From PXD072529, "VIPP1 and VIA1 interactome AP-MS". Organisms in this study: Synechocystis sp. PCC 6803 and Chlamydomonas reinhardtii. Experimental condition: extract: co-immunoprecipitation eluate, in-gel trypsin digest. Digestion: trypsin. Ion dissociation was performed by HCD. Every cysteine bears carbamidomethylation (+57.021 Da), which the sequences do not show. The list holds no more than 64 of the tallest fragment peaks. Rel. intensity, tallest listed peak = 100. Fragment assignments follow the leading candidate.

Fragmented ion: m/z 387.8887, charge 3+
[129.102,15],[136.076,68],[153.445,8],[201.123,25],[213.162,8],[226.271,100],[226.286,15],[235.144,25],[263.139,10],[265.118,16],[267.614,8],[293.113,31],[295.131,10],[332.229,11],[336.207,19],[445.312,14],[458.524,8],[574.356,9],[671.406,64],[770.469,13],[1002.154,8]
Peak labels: 129.102 is y(1)-H2O | 136.076 is imm. Y | 235.144 is a(2) | 263.139 is b(2) | 265.118 is internal-YE-CO | 293.113 is internal-YE | 332.229 is y(3) | 336.207 is y(6)++ | 445.312 is y(4) | 574.356 is y(5) | 671.406 is y(6) | 770.469 is y(7)
First choice: VYEVPELGKK
Estimated confidence: 99%
Chemical formula: C54H88N12O16
Calculated monoisotopic mass: 1160.6441 Da
Precursor mass error: +0.1 ppm
Share of listed intensity explained: 61%
Measured neutral mass: 1160.644 Da